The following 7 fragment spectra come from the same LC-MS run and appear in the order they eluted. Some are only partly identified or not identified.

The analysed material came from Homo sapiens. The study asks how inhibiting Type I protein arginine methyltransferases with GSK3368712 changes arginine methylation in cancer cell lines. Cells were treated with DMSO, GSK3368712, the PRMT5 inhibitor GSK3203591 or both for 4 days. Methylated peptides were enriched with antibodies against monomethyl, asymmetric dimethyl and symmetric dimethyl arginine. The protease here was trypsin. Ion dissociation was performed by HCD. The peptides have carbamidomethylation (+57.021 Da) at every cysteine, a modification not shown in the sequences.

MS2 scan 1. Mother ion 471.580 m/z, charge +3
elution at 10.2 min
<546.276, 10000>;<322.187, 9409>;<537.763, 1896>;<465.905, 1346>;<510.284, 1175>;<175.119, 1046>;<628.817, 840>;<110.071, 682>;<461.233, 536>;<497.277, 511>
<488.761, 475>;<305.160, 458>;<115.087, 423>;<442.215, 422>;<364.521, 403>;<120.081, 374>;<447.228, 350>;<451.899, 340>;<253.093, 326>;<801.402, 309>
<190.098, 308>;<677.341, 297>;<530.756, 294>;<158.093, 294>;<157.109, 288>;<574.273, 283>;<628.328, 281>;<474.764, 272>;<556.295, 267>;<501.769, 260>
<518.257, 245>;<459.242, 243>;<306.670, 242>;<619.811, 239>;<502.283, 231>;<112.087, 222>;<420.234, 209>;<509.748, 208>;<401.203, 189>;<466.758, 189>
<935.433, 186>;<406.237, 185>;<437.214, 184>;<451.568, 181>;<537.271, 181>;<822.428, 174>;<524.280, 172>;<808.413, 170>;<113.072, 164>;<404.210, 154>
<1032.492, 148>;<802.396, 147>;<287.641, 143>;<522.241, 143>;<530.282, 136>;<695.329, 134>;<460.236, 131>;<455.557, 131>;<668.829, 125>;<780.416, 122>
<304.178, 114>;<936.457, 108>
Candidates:
* RGGGGGR[+14.0157]GGLHDFR [99%]
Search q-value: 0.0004
Protein: Splicing factor, proline- and glutamine-rich (SFPQ, P23246)
Organism: Homo sapiens
Order not fixed by the main ion series: G8-L10
Explained peaks:
  175.119 y1 +R
  322.187 y2 +F
  437.214 y3 +D
  574.273 y4 +H
  287.641 y4^2
  801.402 y7 +GGL
  401.203 y7^2
  628.817 y13^2
  442.215 b6
  306.670 b7^2 +R[+14.0157]
  420.234 b10^2 +GGL
  488.761 b11^2 +H
  546.276 b12^2 +D
  619.811 b13^2 +F
  157.109 y1-18
  158.093 y1-17
  304.178 y2-18
  305.160 y2-17
  822.428 b10-17
  537.271 b12-18^2
  537.763 b12-17^2
  465.905 parent-17^3
  253.093 int HD
  110.071 imm(H)
  112.087 imm(R-17)
  120.081 imm(F)

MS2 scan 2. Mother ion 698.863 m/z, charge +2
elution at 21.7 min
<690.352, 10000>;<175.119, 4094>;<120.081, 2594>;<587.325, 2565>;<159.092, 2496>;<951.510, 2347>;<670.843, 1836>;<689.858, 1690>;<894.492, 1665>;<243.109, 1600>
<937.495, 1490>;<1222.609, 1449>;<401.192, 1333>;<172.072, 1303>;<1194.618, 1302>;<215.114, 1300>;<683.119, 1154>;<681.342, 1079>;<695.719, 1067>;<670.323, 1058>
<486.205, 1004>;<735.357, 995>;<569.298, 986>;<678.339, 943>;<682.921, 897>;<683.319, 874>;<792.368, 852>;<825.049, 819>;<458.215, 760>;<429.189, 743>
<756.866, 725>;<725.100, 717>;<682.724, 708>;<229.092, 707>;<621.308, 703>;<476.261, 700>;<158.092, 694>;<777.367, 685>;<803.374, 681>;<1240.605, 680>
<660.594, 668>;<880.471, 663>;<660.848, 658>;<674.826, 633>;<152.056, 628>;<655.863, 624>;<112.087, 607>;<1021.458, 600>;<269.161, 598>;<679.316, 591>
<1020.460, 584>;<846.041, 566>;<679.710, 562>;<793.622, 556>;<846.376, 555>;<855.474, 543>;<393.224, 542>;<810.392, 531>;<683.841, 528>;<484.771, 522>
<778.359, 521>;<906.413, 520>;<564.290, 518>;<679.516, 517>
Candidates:
* GGGAWGPGR[+14.0157]GGAGGLR [90%]
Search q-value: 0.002
Protein: Protein FAM117A (FAM117A, Q9C073)
Organism: Homo sapiens
Order not fixed by the main ion series: P7-R9, G10-L15
Explained peaks:
  175.119 y1 +R
  587.325 y7
  484.771 y11^2
  172.072 b3 +GGG
  243.109 b4 +A
  429.189 b5 +W
  486.205 b6 +G
  810.392 b9 +PGR[+14.0157]
  1222.609 b15
  158.092 y1-17
  894.492 y10-17
  951.510 y11-17
  476.261 y11-17^2
  569.298 y12-17^2
  215.114 a4
  401.192 a5
  458.215 a6
  1194.618 a15
  689.858 parent-18^2
  690.352 parent-17^2
  112.087 imm(R-17)
  159.092 imm(W)

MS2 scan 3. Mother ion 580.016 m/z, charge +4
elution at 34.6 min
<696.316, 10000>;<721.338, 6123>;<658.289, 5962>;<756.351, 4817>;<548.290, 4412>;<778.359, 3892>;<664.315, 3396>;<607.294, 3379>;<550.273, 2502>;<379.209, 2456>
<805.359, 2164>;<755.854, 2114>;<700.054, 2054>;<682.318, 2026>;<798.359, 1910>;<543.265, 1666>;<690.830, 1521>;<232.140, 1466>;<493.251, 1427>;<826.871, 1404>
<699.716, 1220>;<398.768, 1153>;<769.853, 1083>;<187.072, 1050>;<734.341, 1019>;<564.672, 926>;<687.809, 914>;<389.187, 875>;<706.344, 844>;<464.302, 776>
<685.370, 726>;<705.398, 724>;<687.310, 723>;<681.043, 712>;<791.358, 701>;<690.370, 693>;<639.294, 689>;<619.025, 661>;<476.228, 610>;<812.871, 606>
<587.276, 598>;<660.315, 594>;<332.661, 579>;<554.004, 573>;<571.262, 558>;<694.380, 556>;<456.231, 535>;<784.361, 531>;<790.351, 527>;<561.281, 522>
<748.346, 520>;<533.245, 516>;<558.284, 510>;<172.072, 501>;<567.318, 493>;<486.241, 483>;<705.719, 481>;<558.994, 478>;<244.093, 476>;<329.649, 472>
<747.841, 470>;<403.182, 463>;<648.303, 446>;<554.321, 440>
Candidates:
* GR[+14.0157]GGGSGNFM[+15.9949]GRGGNFGGGGGNFGR [60%]
* GRGGGSGNFM[+15.9949]GR[+14.0157]GGNFGGGGGNFGR [30%]
Same sequence; the site is what is uncertain.
Protein: Heterogeneous nuclear ribonucleoprotein A3 (HNRNPA3, P51991)
Organism: Homo sapiens
Explained peaks (best match):
  232.140 y2 +GR
  379.209 y3 +F
  493.251 y4 +N
  550.273 y5 +G
  607.294 y6 +G
  664.315 y7 +G
  332.661 y7^2
  721.338 y8 +G
  778.359 y9 +G
  486.241 b6
  543.265 b7 +G
  476.228 y4-17
  533.245 y5-17
  639.294 b8-18
  687.809 b15-18^2
  790.351 b17-17^2
  172.072 int GGG

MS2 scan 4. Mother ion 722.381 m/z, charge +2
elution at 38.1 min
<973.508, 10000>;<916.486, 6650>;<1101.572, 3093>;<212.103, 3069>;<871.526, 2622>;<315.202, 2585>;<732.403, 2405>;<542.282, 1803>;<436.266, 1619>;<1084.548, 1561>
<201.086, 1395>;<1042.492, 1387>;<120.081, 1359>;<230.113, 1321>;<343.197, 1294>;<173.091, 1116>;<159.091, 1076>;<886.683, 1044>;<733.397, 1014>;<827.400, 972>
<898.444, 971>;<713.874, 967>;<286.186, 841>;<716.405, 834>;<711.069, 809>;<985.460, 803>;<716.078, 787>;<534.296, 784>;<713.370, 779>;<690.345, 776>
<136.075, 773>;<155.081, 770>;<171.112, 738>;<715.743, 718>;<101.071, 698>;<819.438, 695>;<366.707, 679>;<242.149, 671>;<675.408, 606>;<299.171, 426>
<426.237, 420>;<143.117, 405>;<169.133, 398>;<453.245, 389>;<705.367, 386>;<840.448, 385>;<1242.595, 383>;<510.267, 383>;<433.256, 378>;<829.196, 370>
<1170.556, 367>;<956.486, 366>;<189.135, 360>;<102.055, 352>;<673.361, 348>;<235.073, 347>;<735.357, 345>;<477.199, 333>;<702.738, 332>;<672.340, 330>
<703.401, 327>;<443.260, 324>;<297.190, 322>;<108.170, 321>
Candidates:
* ATGLQGPSPTTFPR[+14.0157] [99%]
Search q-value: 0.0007
Protein: Decreased expression in renal and prostate cancer protein (DERPC, P0CG12)
Organism: Homo sapiens
Order not fixed by the main ion series: A1-T2, P9-T10
Explained peaks:
  189.135 y1 +R[+14.0157]
  286.186 y2 +P
  433.256 y3 +F
  534.296 y4 +T
  732.403 y6 +PT
  819.438 y7 +S
  916.486 y8 +P
  973.508 y9 +G
  1101.572 y10 +Q
  173.091 b2 +AT
  230.113 b3 +G
  343.197 b4 +L
  956.486 y9-17
  1084.548 y10-17
  542.282 y10-18^2
  155.081 b2-18
  212.103 b3-18
  453.245 b5-18
  510.267 b6-18
  315.202 a4
  713.370 parent-18^2
  713.874 parent-17^2
  143.117 int GL-28
  171.112 int GL
  242.149 int LQ
  299.171 int GLQ
  101.071 imm(Q)
  120.081 imm(F)

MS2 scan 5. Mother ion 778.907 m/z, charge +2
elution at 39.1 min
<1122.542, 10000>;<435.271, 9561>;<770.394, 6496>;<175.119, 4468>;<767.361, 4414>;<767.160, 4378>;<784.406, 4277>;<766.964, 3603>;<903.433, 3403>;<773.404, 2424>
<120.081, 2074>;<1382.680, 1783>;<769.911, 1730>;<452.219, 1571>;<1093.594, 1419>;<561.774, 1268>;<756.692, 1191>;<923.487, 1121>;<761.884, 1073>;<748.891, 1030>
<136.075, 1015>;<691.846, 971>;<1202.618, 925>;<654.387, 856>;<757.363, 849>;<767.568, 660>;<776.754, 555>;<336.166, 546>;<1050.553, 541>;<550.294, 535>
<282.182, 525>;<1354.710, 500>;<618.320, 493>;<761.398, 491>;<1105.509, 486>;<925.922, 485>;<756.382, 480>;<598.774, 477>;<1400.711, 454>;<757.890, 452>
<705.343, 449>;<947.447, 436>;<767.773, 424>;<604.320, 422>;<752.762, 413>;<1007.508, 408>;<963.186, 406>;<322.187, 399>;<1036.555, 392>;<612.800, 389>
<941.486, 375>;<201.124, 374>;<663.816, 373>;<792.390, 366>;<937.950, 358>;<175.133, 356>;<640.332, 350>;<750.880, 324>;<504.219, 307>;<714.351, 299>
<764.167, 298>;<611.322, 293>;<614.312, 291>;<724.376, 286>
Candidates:
* GGFGQGIRPHDIFR [90%]
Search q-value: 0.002
Protein: Protein virilizer homolog (VIRMA, Q69YN4)
Organism: Homo sapiens
Order not fixed by the main ion series: G1-G6, I7-R8, P9-H10
Explained peaks:
  175.119 y1 +R
  322.187 y2 +F
  435.271 y3 +I
  550.294 y4 +D
  784.406 y6 +PH
  504.219 b6
  773.404 b8 +IR
  1007.508 b10 +PH
  1122.542 b11 +D
  561.774 b11^2
  618.320 b12^2 +I
  1382.680 b13 +F
  691.846 b13^2
  923.487 y7-17
  1036.555 y8-17
  1093.594 y9-17
  611.322 y10-17^2
  756.382 b8-17
  1105.509 b11-17
  769.911 parent-18^2
  770.394 parent-17^2
  120.081 imm(F)

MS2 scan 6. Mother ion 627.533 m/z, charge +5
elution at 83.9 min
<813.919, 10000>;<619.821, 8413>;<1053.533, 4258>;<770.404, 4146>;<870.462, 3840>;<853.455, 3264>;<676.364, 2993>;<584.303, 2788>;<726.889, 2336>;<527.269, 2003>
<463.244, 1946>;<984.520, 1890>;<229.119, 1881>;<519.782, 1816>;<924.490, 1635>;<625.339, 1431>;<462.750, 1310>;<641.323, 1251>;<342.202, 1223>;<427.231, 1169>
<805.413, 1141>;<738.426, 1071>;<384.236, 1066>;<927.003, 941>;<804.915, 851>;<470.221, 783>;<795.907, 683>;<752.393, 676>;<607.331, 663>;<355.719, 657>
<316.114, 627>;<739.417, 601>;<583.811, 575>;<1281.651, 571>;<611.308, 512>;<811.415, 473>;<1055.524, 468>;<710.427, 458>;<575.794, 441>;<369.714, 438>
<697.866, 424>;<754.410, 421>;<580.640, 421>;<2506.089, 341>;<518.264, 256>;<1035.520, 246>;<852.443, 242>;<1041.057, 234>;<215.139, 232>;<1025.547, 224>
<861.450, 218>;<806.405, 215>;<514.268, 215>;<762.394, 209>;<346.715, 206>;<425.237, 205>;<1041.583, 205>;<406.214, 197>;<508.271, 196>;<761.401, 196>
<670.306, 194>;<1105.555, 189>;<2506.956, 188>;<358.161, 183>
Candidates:
* GGLRPGSLDAEIDLLSSTLAELNGGR[+14.0157]GHASR [80%]
* GGLRPGSLDAEIDLLSSTLAELNGGRGHASR[+14.0157] [20%]
Same sequence; the site is what is uncertain.
Protein: Thyroid receptor-interacting protein 6 (TRIP6, Q15654)
Organism: Homo sapiens
Explained peaks (best match):
  527.269 y5
  754.410 y7 +GR[+14.0157]
  406.214 y8^2 +G
  463.244 y9^2 +N
  519.782 y10^2 +L
  584.303 y11^2 +E
  619.821 y12^2 +A
  676.364 y13^2 +L
  726.889 y14^2 +T
  770.404 y15^2 +S
  813.919 y16^2 +S
  870.462 y17^2 +L
  580.640 y17^3
  927.003 y18^2 +L
  984.520 y19^2 +D
  1041.057 y20^2 +I
  384.236 b4
  625.339 b7 +PGS
  738.426 b8 +L
  369.714 b8^2
  853.455 b9 +D
  427.231 b9^2
  924.490 b10 +A
  462.750 b10^2
  1053.533 b11 +E
  583.811 b12^2 +I
  1281.651 b13 +D
  641.323 b13^2
  697.866 b14^2 +L
  575.794 y11-17^2
  611.308 y12-17^2
  761.401 y15-18^2
  804.915 y16-18^2
  805.413 y16-17^2
  861.450 y17-18^2
  607.331 b7-18
  1035.520 b11-18
  518.264 b11-18^2
  710.427 a8
  215.139 int TL
  229.119 int LD
  316.114 int DAE
  342.202 int IDL
  358.161 int EID
  470.221 int PGSLD

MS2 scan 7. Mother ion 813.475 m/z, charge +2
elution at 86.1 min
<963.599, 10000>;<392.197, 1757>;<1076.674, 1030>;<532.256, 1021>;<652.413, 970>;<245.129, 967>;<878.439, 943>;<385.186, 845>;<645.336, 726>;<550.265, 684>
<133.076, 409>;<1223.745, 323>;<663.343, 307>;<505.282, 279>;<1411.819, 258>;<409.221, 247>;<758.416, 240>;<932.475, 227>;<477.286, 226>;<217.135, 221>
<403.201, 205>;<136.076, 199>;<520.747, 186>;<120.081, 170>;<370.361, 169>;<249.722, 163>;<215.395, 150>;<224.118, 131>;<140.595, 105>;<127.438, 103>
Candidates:
* SAPFFIPTIPGLVPR[+14.0157] [90%]
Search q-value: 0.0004
Protein: WD repeat-containing protein 36 (WDR36, Q8NI36)
Organism: Homo sapiens
Order not fixed by the main ion series: S1-F4, P7-I9, P10-R15
Explained peaks:
  652.413 y6
  963.599 y9 +PTI
  1076.674 y10 +I
  1223.745 y11 +F
  403.201 b4
  550.265 b5 +F
  663.343 b6 +I
  385.186 b4-18
  532.256 b5-18
  645.336 b6-18
  217.135 int PF-28
  245.129 int PF
  392.197 int PFF
  505.282 int PFFI
  120.081 imm(F)